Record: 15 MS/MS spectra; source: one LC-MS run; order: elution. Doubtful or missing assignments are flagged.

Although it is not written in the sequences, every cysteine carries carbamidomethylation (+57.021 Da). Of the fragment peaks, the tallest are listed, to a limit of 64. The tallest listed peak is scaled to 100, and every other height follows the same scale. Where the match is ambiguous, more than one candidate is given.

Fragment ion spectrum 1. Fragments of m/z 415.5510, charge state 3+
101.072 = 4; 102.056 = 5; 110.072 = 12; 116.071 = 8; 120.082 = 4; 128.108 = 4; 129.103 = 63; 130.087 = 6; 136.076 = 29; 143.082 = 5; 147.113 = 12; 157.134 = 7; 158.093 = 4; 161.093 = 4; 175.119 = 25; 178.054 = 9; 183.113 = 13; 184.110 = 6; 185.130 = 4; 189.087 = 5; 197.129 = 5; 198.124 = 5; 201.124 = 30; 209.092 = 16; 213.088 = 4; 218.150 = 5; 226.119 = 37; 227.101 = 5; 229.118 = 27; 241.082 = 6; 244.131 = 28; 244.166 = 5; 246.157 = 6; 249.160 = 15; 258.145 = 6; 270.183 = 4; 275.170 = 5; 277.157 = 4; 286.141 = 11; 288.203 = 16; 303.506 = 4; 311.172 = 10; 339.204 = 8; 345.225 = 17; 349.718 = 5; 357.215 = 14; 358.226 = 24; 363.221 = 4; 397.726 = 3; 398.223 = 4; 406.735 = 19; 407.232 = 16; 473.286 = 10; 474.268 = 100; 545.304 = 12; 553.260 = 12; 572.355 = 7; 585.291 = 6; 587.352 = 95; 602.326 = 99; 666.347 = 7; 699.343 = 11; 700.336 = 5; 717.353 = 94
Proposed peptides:
#1 STLASSIM[Oxidation]GHPK | 0.60
#2 TPGASLDSRDPK via the M+1 peak | 0.10
#3 anything else | 0.30
More than one sequence is compatible with the scan.
Peak identities (top candidate): y1-H2O = 129.103, y1 = 147.113, imm. H = 110.072, y1-NH3 = 130.087, y5 = 585.291, b2 = 189.087, y2 = 244.166, a2 = 161.093

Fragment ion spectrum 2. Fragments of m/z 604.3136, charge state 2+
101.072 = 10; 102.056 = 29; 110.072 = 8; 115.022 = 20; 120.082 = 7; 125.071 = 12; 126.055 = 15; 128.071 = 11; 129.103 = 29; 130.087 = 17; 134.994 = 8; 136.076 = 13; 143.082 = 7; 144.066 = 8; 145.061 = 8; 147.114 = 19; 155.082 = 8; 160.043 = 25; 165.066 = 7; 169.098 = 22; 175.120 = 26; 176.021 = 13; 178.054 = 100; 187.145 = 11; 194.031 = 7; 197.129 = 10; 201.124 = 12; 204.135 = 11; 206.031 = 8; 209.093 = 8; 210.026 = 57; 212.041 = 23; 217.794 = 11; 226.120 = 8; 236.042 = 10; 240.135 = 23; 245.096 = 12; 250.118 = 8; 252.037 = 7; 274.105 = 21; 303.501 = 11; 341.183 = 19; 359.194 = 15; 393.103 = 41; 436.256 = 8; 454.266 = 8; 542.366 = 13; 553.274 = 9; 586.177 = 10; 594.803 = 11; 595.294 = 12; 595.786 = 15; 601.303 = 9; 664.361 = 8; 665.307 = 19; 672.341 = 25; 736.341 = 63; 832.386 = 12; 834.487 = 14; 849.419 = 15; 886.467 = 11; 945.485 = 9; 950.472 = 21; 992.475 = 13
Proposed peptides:
#1 GTVTIATNM[Oxidation]AGR | 0.90
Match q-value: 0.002
From protein: Protein translocase subunit SecA (secA, A0ABT6TU30)
Peak identities: y7 = 736.341, y1 = 175.120, y7-CH4SO = 672.341, b3-H2O = 240.135, y9 = 950.472, y6 = 665.307, b4-H2O = 341.183, y8 = 849.419, precursor-NH3++ = 595.786, b4 = 359.194, precursor-H2O++ = 595.294, y8-NH3 = 832.386, y6-CH4SO = 601.303, b5-H2O = 454.266

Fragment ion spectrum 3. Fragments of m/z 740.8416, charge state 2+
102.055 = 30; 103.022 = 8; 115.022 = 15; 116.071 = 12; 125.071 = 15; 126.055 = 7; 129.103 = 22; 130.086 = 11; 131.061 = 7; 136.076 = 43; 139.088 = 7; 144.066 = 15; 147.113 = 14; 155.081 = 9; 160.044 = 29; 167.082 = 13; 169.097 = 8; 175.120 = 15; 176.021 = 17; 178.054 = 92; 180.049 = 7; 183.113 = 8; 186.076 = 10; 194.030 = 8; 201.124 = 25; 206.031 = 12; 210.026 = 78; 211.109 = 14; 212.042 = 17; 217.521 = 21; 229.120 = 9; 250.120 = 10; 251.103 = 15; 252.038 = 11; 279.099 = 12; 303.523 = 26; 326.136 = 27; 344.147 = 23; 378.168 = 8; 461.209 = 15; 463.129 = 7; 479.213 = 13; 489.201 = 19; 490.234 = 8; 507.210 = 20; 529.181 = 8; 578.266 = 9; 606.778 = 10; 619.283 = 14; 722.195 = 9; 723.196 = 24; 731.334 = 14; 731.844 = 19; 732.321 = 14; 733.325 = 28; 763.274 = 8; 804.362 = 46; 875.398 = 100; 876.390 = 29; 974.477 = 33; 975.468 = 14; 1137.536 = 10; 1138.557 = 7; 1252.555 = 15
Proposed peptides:
#1 EVDYVAANENSNR | 0.99
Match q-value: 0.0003
From protein: Ribbon-helix-helix protein, CopG family (KB449_20665, A0ABT6TNI4)
Peak identities: y8 = 875.398, y7 = 804.362, imm. Y = 136.076, y9 = 974.477, a1 = 102.055, y6 = 733.325, b3-H2O = 326.136, a2 = 201.124, b3 = 344.147, b4 = 507.210, b4-H2O = 489.201, precursor-H2O++ = 731.844, int(DY-CO) = 251.103, y11 = 1252.555, y1 = 175.120, b2-H2O = 211.109, y5 = 619.283, precursor-NH3++ = 732.321, a4 = 479.213, int(DY) = 279.099, y10 = 1137.536, b2 = 229.120, y4 = 490.234, int(VDY) = 378.168

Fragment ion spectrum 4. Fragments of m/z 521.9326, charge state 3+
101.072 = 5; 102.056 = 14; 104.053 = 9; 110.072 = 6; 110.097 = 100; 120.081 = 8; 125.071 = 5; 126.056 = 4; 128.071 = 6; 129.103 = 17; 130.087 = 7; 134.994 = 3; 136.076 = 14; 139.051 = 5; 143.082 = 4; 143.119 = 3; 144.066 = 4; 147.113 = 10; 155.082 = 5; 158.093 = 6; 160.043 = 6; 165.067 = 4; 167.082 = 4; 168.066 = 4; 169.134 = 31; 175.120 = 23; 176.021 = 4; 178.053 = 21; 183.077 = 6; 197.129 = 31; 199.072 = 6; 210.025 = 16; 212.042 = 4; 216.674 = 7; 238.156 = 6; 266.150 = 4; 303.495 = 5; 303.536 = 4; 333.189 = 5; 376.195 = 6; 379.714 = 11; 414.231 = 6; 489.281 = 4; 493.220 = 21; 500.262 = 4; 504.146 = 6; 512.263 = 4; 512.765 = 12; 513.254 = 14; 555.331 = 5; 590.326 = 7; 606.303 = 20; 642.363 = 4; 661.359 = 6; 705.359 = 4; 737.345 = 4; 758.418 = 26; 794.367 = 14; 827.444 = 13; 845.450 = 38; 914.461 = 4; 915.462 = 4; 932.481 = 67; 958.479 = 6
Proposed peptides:
#1 LRGVESQGMICSAR | 0.99
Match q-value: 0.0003
Peak identities: y1 = 175.120, y4 = 493.220, y5 = 606.303, y7 = 794.367, imm. E = 102.056, b8 = 827.444, imm. M = 104.053, b9 = 958.479, y1-NH3 = 158.093, imm. Q = 101.072, b5 = 555.331, y3 = 333.189, y6 = 737.345, b6 = 642.363

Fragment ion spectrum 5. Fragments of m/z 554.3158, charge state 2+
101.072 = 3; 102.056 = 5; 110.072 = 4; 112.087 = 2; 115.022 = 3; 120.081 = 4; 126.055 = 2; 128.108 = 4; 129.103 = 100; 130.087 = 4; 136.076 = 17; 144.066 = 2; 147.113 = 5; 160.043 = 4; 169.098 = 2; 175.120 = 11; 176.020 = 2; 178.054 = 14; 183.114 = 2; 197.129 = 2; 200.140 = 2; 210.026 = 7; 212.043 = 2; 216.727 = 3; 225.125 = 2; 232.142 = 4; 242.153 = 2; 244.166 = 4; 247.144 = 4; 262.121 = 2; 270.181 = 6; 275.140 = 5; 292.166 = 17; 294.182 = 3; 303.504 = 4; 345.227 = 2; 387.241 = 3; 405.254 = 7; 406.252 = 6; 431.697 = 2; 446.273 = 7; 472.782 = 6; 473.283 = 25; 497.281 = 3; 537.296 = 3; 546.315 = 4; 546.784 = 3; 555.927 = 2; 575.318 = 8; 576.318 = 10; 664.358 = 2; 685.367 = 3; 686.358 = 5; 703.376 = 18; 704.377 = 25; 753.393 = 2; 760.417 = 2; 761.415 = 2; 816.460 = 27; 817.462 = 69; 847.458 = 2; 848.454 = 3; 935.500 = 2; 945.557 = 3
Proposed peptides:
#1 YKLQETLGR | 0.99
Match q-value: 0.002
Peak identities: y7 = 816.460, y6 = 703.376, b2 = 292.166, imm. Y = 136.076, y1 = 175.120, y5 = 575.318, b3 = 405.254, y4 = 446.273, y8++ = 472.782, b2-NH3 = 275.140, imm. E = 102.056, y2 = 232.142, b3-H2O = 387.241, y6-H2O = 685.367, imm. Q = 101.072, y3 = 345.227, imm. R-NH3 = 112.087

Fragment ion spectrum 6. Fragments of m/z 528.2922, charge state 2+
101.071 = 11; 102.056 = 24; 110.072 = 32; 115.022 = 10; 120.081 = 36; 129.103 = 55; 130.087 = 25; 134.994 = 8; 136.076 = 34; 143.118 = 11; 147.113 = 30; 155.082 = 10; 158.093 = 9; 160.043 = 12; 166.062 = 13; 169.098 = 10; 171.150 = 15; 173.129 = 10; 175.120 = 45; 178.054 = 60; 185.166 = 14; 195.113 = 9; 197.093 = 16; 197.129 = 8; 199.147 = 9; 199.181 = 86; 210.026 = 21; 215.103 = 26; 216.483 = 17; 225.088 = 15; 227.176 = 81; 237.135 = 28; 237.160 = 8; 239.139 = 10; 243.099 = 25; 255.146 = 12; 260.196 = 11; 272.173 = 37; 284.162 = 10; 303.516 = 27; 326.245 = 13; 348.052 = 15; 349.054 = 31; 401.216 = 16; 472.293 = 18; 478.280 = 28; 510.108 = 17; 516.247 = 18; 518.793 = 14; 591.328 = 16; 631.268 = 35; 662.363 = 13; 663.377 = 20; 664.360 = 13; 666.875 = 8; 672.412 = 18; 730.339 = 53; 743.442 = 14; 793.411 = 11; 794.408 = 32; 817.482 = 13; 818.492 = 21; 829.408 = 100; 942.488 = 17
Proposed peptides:
#1 ILVVDDEPR | 0.99
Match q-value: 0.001
Peak identities: y7 = 829.408, a2 = 199.181, b2 = 227.176, y6 = 730.339, y1 = 175.120, y2 = 272.173, y5 = 631.268, imm. E = 102.056, y4 = 516.247, y8 = 942.488, y3 = 401.216, b3 = 326.245, y2-NH3 = 255.146, y1-NH3 = 158.093

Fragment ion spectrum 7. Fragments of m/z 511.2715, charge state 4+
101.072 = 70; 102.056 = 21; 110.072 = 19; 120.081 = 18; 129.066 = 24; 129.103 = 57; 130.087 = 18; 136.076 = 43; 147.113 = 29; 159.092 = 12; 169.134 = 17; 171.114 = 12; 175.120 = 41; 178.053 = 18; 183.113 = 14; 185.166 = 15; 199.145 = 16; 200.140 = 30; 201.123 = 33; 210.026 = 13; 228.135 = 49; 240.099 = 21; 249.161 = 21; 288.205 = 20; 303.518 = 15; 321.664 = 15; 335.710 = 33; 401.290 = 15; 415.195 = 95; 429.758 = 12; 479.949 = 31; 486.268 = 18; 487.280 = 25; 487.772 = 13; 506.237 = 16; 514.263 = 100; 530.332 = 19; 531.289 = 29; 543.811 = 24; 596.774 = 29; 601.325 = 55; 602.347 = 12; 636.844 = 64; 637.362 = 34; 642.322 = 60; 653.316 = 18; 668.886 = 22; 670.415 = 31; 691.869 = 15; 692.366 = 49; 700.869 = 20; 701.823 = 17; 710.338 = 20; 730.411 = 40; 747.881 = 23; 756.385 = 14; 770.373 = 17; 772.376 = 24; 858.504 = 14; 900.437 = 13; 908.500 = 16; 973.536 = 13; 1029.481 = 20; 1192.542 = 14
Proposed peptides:
#1 REEVQQADLDKEAEILR | 0.99
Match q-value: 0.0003
From protein: Elongation factor Ts (tsf, A0ABT6TH80)
Peak identities: b4 = 514.263, b3 = 415.195, imm. Q = 101.072, y11++ = 636.844, b5 = 642.322, y10++ = 601.325, int(VQ) = 228.135, y12-NH3++ = 692.366, y1 = 175.120, y6 = 730.411, int(VQ-CO) = 200.140, y9++ = 543.811, imm. E = 102.056, y2 = 288.205, y12++ = 700.869, y4 = 530.332, a4 = 486.268, b6 = 770.373, b5++ = 321.664, y12-H2O++ = 691.869, y3 = 401.290, y7 = 858.504, y13-NH3++ = 756.385, y8 = 973.536, y7++ = 429.758

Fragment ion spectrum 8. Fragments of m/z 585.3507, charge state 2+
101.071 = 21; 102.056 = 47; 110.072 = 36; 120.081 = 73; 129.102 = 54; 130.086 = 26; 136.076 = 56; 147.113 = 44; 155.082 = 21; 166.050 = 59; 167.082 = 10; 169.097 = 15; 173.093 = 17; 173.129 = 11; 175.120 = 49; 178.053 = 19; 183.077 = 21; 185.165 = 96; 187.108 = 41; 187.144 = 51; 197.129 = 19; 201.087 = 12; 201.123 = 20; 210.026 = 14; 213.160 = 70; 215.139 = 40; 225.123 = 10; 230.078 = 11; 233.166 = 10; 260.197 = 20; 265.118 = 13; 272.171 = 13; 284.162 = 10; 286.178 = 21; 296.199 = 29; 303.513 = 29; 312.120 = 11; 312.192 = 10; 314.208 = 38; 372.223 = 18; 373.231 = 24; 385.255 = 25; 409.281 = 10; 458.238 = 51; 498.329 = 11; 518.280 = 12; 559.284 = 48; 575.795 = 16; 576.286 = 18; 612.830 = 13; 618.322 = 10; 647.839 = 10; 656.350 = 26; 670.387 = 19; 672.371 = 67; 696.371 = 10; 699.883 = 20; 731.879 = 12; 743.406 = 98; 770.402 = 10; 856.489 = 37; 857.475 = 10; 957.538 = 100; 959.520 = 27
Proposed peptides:
#1 IVTLALTPGER | 0.99
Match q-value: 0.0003
From protein: PIG-L family deacetylase (KB449_27155, A0ABT6TP75)
Peak identities: y9 = 957.538, y7 = 743.406, a2 = 185.165, b2 = 213.160, y6 = 672.371, y4 = 458.238, y1 = 175.120, y5 = 559.284, imm. E = 102.056, b3 = 314.208, y8 = 856.489, b3-H2O = 296.199, int(TLA) = 286.178, b5 = 498.329, b4-H2O = 409.281, int(LTP) = 312.192

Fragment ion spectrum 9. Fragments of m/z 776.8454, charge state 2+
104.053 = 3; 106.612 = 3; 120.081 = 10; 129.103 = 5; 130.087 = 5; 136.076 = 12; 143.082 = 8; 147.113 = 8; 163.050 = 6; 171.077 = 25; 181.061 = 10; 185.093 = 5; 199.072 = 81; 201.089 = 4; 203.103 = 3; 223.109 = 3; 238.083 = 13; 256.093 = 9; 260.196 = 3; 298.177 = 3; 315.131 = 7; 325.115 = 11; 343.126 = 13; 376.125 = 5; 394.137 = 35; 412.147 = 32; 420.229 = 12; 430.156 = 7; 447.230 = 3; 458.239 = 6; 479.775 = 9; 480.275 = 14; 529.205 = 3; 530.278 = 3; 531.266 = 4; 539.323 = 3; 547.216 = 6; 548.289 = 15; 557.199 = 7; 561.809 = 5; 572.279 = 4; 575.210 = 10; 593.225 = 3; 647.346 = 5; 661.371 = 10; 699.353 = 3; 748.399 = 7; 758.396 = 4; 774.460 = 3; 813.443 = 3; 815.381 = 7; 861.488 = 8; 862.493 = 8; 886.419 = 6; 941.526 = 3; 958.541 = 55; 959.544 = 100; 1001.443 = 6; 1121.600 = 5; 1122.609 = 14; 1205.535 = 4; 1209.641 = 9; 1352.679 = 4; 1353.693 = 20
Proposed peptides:
#1 AEFGFDAGWNPEGR | 0.90
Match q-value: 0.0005
From protein: Gfo/Idh/MocA family oxidoreductase (KB449_25630, A0ABT6TNQ2)
Peak identities: imm. F = 120.081, y7 = 815.381, y4 = 458.239, y8 = 886.419, y9 = 1001.443, b2 = 201.089, y5 = 572.279, y11 = 1205.535

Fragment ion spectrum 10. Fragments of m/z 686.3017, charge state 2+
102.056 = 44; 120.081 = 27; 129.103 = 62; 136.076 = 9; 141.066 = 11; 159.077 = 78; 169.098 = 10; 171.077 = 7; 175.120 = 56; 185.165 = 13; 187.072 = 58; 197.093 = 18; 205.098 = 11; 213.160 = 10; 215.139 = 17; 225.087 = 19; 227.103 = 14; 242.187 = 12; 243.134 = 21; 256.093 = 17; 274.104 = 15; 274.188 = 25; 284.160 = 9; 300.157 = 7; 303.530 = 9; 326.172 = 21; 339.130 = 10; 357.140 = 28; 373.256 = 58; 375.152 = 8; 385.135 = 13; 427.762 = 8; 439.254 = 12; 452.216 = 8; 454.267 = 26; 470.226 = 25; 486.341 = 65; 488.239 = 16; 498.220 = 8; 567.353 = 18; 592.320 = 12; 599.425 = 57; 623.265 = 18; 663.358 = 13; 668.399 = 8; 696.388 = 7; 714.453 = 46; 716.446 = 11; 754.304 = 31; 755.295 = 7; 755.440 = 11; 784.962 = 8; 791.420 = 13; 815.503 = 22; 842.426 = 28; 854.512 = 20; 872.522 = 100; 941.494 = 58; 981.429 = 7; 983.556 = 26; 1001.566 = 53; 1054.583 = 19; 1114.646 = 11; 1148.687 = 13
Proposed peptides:
#1 FGADNIMGMMER | 0.90
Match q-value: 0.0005
Peak identities: y1 = 175.120, imm. E = 102.056, y6 = 754.304, imm. F = 120.081, y5 = 623.265, b2 = 205.098, y8 = 981.429
Likely also present: DASTLKPEVLEGTDLIVVR/3 at m/z 685.72, with b2 = 187.072, b3 = 274.104, y2 = 274.188, y3 = 373.256, b4 = 375.152, y4 = 486.341, b5 = 488.239, y5 = 599.425, y6 = 714.453, y7 = 815.503, b8 = 842.426, y8 = 872.522, b9 = 941.494, y9 = 1001.566, b10 = 1054.583, y10 = 1114.646

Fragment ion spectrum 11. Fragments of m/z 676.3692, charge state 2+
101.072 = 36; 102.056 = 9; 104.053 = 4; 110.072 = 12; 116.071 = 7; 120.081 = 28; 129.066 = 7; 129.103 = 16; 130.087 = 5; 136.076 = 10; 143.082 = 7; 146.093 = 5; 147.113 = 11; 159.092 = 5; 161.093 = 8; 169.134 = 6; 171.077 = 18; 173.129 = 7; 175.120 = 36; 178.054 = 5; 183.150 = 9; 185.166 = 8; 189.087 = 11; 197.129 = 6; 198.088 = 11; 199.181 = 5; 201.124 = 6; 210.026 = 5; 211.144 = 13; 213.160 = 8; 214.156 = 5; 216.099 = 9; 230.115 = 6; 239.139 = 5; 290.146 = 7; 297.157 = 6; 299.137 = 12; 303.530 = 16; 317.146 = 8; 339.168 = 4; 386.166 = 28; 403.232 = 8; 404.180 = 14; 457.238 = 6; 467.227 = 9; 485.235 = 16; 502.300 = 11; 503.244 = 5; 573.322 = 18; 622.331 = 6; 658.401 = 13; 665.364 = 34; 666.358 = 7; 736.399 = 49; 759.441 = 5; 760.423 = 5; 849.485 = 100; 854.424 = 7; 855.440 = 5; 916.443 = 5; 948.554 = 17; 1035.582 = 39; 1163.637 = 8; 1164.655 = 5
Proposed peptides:
#1 STQSVIAYVLDR | 0.65
#2 STQSVLAYVLDR | 0.30
I/L variants: identical fragment masses.
Peak identities (top candidate): y7 = 849.485, y6 = 736.399, y9 = 1035.582, imm. Q = 101.072, y1 = 175.120, y5 = 665.364, b4-H2O = 386.166, y10-H2O++ = 573.322, b2-H2O = 171.077, y8 = 948.554, b5-H2O = 485.235, b4 = 404.180, b3-H2O = 299.137, y4 = 502.300, int(QS-H2O) = 198.088, b2 = 189.087, imm. Y = 136.076, int(QS) = 216.099, y10 = 1163.637, a2 = 161.093, y3 = 403.232, b3 = 317.146, int(VI) = 213.160, int(VI-CO) = 185.166, y2 = 290.146, int(TQ) = 230.115, b5 = 503.244

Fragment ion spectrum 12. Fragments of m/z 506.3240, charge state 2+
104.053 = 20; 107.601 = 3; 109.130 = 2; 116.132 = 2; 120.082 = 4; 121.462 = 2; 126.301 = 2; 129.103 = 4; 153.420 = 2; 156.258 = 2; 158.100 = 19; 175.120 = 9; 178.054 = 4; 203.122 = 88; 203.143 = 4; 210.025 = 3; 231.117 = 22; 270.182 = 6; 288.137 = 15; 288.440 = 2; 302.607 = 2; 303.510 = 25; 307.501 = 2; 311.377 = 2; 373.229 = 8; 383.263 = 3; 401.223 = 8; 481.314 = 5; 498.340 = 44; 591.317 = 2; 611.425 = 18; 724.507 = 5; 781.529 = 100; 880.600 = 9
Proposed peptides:
#1 MVGLIPILR | 0.99
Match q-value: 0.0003
From protein: Uracil phosphoribosyltransferase (upp, A0ABT6TTR0)
Peak identities: y7 = 781.529, a2 = 203.122, y4 = 498.340, b2 = 231.117, imm. M = 104.053, y5 = 611.425, b3 = 288.137, y8 = 880.600, y1 = 175.120, a4 = 373.229, b4 = 401.223, int(VGL) = 270.182, y4-NH3 = 481.314, y6 = 724.507, int(VGLI) = 383.263

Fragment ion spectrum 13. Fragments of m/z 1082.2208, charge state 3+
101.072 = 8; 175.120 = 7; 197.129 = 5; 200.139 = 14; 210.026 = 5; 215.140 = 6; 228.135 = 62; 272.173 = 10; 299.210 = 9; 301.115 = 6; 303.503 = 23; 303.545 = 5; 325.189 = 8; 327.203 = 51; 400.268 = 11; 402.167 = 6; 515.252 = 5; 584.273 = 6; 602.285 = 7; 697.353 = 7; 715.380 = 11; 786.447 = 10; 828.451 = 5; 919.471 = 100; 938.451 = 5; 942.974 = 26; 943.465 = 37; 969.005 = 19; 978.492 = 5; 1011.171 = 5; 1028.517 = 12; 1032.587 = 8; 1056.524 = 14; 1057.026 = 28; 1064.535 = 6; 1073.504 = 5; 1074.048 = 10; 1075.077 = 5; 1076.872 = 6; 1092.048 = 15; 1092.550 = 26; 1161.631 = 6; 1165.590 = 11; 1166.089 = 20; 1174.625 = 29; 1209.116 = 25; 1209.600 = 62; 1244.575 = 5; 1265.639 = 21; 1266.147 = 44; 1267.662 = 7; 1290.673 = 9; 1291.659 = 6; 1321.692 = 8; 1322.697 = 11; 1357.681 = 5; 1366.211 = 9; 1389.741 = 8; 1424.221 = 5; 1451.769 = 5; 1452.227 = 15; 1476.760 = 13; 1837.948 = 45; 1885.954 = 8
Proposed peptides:
#1 LTQGDSIISFAGGLPAEEHFPVAAVSEAFQR | 0.90
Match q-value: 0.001
From protein: PLP-dependent aminotransferase family protein (KB449_19495, A0ABT6TML6)
Peak identities: int(GGL) = 228.135, y24++ isotope = 1266.147, y11 = 1174.625, y20++ isotope = 1057.026, y17++ = 942.974, y21++ isotope = 1092.550, y23++ = 1209.116, y24++ = 1265.639, y22++ isotope = 1166.089, y21++ = 1092.048, y20++ = 1056.524, y12 isotope = 1322.697, b7 = 715.380, y22++ = 1165.590, y12 = 1321.692, imm. Q = 101.072, b3-H2O = 325.189, b7-H2O = 697.353, b6 = 602.285, y1 = 175.120, b6-H2O = 584.273, int(TQGD) = 402.167, int(QGD) = 301.115, b2 = 215.140, y9 = 978.492, b2-H2O = 197.129, b8 = 828.451, b5 = 515.252

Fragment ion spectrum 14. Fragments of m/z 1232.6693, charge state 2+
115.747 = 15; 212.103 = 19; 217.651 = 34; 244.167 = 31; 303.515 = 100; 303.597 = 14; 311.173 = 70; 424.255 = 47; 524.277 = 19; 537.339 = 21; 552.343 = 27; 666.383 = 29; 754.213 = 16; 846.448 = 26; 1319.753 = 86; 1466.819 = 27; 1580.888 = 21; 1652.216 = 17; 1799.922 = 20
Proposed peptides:
#1 NPVILESMNFPEPVIQLAVEPK | 0.90
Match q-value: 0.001
Peak identities: y12 = 1319.753, b3 = 311.173, b4 = 424.255, y2 = 244.167, b6 = 666.383, int(PVILE) = 552.343, y13 = 1466.819, y14 = 1580.888, b5 = 537.339, b2 = 212.103

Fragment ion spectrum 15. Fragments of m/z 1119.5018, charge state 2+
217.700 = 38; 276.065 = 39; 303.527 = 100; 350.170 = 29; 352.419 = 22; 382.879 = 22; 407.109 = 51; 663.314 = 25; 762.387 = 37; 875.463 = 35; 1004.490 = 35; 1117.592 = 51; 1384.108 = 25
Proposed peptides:
#1 CDMVEDEELLELVEMEVR | 0.90
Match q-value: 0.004
Peak identities: b3 = 407.109, y9 = 1117.592, b2 = 276.065, y6 = 762.387, y7 = 875.463, y8 = 1004.490, y5 = 663.314

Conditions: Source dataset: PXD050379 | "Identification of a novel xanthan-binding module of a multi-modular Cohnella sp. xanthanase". organism=Cohnella sp. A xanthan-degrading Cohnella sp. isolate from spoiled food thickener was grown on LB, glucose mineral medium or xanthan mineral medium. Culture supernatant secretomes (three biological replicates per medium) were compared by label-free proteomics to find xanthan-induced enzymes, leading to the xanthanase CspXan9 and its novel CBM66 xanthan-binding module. Sample conditions: strain: 56 VKM B-36720; genome: JAZDQE000000000; material: culture supernatant (secretome); extract: in-gel tryptic digest. Proteins were subjected to digestion with trypsin. The fragmentation method was HCD, and the measurements were made on Q Exactive HF.